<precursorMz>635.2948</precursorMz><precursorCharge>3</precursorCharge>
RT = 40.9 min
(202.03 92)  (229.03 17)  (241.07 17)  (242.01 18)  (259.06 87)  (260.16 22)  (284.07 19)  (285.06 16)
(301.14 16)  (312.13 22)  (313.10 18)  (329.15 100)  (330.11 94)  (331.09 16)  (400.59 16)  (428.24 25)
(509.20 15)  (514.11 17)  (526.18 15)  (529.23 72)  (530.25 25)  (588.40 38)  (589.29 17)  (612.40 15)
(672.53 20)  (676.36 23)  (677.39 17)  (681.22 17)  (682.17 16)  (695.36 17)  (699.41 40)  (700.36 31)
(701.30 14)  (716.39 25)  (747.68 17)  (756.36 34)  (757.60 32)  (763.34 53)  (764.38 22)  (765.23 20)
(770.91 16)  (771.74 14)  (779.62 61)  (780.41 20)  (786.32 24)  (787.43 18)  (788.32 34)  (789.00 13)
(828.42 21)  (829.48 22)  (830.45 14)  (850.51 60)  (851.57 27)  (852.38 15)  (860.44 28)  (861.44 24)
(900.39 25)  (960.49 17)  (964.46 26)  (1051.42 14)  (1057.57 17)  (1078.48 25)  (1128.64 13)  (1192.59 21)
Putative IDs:
1) NSGAPVWNNNSSM[Oxidation]TVGPR 99%
Mods: oxidation on M13; Formula: C78H122N26O28S; Calculated mass: 1902.8643 Da; Explained intensity: 44%; Precursor neutral mass: 1902.863 Da; Specificity: one end was not made by the enzyme
Peaks accounted for:
m/z 202.03: b2
m/z 241.07: b3-H2O
m/z 242.01: b3-NH3
m/z 259.06: b3
m/z 312.13: b4-H2O or y3-NH3
m/z 329.15: y3
m/z 428.24: y4
m/z 509.20: b6-NH3
m/z 526.18: b6
m/z 529.23: y5
m/z 530.25: y5+i
m/z 676.36: y6
m/z 763.34: y7
m/z 764.38: y7+i
m/z 788.32: b15(2+) or y14(2+)
m/z 850.51: y8
m/z 851.57: y8+i
m/z 964.46: y9
m/z 1078.48: y10
m/z 1192.59: y11

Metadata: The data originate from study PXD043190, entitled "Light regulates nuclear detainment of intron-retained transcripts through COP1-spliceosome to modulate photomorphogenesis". Derived from Arabidopsis thaliana. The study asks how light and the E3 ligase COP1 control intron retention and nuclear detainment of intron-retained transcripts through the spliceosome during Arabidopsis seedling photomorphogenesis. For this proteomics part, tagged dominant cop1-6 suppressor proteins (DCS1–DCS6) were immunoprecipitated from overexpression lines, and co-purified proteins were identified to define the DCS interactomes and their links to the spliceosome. Recorded for this sample: genotype: DCS6 overexpression (YFP tag); treatment: immunoprecipitation bait DCS6 (YFP tag). Proteins were digested with trypsin. Acquisition: HCD on Orbitrap Fusion. The fragment scans are low resolution (about ±0.5 m/z).